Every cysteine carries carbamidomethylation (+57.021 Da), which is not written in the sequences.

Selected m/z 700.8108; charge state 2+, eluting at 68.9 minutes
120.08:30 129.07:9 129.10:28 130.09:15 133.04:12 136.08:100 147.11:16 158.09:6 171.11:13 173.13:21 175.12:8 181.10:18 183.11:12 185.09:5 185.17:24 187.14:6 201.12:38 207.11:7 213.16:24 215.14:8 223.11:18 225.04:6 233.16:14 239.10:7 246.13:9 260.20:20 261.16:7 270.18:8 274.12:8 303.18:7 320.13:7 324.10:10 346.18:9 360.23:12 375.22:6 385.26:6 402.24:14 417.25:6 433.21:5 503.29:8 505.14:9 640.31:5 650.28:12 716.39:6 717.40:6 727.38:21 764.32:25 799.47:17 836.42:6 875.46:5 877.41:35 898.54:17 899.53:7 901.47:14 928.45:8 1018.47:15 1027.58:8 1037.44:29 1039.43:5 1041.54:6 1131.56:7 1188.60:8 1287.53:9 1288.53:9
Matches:
  ISYCLNCDDLK: 99%
Molecular formula: C58H93N15O21S2 | Monoisotopic mass: 1399.6112 Da | Error: -3.0 ppm | Intensity explained: 46% | Backbone bonds with an ion: 9 of 10 | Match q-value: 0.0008 | Residues the ladder does not order: C7-D8
Ions assigned: 129.10 (y1-H2O); 130.09 (y1-NH3); 133.04 (C(cam) immonium); 136.08 (Y immonium); 147.11 (y1); 173.13 (a2); 183.11 (b2-H2O); 201.12 (b2); 260.20 (y2); 346.18 (b3-H2O); 375.22 (y3); 505.14 (int(NCDD)); 650.28 (y5); 764.32 (y6); 877.41 (y7); 1037.44 (y8); 1287.53 (y10); 1288.53 (y10 M+1)

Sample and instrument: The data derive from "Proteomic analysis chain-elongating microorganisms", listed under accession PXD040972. The sample: organism: Clostridium kluyveri-dominated enrichment culture; material: cell pellet; medium: mineral medium. enzyme=trypsin. How were the spectra acquired? On Q Exactive, using HCD.